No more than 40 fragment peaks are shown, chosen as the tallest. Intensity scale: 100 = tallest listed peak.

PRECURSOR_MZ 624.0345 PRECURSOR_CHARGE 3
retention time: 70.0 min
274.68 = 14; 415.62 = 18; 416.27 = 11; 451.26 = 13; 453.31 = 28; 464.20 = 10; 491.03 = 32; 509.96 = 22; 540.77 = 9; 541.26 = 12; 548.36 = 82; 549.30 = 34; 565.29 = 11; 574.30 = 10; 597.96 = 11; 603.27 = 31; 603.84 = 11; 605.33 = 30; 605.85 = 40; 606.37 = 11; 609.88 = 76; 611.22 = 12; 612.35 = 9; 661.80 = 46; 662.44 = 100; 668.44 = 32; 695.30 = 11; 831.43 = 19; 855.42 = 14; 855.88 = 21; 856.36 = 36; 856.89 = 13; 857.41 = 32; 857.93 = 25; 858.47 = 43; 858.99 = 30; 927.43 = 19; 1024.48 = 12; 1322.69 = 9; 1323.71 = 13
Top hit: [TMTpro]-RIEFTEELPK[TMTpro]
Confidence in the match: very high
Mods: a TMTpro tag on the N-terminus and a TMTpro tag on K10 | Elemental formula: C73[13C]14H142N16[15N]4O24 | Theoretical neutral mass: 1869.0857 Da | Backbone bonds with an ion: 5 of 9 | From protein: Acetyl-coenzyme A synthetase (KY5_6513, A0A291QII7) | Species: Streptomyces formicae
Peaks accounted for:
| m/z | ion |
|---|---|
| 451.26 | y1 |
| 548.36 | y2 |
| 274.68 | y2(2+) |
| 574.30 | b2 |
| 541.26 | b6(2+) |
| 605.33 | b7(2+) |
| 1322.69 | b8 |
| 661.80 | b8(2+) |
| 549.30 | y2 M+1 |

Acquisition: The sample was obtained from Streptomyces formicae. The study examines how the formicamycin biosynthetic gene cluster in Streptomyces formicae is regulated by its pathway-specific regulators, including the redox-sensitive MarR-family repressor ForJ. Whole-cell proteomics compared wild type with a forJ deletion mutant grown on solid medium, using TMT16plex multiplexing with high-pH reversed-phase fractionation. Experimental condition: material: whole-cell biomass; medium: SFM agar; time: 5 days growth. The protease here was trypsin. Instrument used: Orbitrap Eclipse. Fragmentation used: CID. Fragment masses are of low resolution, good to about 0.5 m/z.